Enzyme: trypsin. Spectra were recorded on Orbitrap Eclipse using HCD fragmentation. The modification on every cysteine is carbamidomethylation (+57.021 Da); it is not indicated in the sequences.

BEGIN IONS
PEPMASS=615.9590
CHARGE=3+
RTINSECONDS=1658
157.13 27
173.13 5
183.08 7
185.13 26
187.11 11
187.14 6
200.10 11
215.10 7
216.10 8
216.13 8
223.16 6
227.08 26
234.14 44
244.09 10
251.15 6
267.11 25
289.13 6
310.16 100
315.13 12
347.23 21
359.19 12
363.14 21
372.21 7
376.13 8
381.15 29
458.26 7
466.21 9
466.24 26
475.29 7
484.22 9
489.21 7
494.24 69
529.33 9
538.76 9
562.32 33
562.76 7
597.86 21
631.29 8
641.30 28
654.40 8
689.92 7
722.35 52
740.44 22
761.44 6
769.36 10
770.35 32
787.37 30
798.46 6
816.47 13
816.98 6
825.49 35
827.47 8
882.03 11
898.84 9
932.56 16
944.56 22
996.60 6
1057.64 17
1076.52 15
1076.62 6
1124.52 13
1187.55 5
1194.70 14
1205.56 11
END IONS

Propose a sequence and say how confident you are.
1. HENIFEK[+226.0776]CSQLSK (0.90)

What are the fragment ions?
mz,ion
234.14,y2 +SK
347.23,y3 +L
475.29,y4 +Q
562.32,y5 +S
722.35,y6 +C
1076.52,y7 +K[+226.0776]
538.76,y7^2
1205.56,y8 +E
267.11,b2 +HE
381.15,b3 +N
494.24,b4 +I
641.30,b5 +F
770.35,b6 +E
1124.52,b7 +K[+226.0776]
562.76,b7^2
216.13,y2-H2O
458.26,y4-NH3
1187.55,y8-H2O
363.14,b3-H2O
466.24,a4
216.10,int. SQ
244.09,int. EN
376.13,int. CSQ
466.21,int. EK[+226.0776]-H2O
484.22,int. EK[+226.0776]
489.21,int. CSQL
631.29,int. FEK[+226.0776]

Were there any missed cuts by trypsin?
No.

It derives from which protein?
Isoleucine--tRNA ligase, cytoplasmic (IleRS, Q8MSW0), residues 32 to 44.

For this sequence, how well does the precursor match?
Calculated m/z 615.9589 implies an error of +0.1 ppm.